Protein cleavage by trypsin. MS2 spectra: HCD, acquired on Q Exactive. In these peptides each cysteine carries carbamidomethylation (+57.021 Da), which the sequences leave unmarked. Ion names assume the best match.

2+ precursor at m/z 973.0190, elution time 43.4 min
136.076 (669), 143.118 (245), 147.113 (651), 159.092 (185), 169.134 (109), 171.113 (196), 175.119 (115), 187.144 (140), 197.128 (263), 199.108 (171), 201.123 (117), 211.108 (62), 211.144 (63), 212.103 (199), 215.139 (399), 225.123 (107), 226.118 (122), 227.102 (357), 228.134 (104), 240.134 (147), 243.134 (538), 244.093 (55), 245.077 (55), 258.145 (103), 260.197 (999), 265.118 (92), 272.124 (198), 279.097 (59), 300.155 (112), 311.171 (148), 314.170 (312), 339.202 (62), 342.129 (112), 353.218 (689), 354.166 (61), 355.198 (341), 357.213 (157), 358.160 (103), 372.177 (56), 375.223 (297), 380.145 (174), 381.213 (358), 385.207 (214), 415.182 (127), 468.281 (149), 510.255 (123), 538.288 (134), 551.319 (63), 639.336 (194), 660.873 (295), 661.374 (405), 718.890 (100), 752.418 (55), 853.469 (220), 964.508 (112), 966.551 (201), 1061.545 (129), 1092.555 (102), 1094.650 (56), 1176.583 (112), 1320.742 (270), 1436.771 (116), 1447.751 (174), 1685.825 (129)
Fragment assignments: y1 at 147.113 | y2 at 260.197 | y3 at 375.223 | y4 at 538.288 | y5 at 639.336 | y6 at 752.418 | y7 at 853.469 | y8 at 966.551 | y9 at 1094.650 | y11 at 1320.742 | y11++ at 660.873 | b2 at 211.108 | b4 at 381.213 | b5 at 510.255 | b10 at 1092.555 | b15 at 1685.825 | y3-H2O at 357.213 | b11-NH3 at 1176.583 | a3 at 240.134 | a4 at 353.218 | GL-CO internal at 143.118 | GL internal at 171.113 | LT-CO internal at 187.144 | LT-H2O internal at 197.128 | PE-CO internal at 199.108 | LT internal at 215.139 | LE-H2O internal at 225.123 | PE internal at 227.102 | LE internal at 243.134 | ED internal at 245.077 | EK internal at 258.145 | TY internal at 265.118 | YD internal at 279.097 | GLE internal at 300.155 | EDP internal at 342.129 | PEK internal at 355.198 | LED internal at 358.160 | TYD internal at 380.145 | GLED internal at 415.182 | PEKL internal at 468.281 | imm. Y at 136.076 | y11++ iso1 at 661.374
Rank 1: (-17.03)-QVGLEDPEKLTLTYDLK
Estimated confidence: almost certain, 99%
Elemental formula: C88H141N19O30
Monoisotopic mass: 1944.0092 Da
Error: +7.3 ppm
Matched intensity: 78%
Bond coverage: 13 of 16
Stretches of unproven order: Q1-V2, G3-L4, P7-E8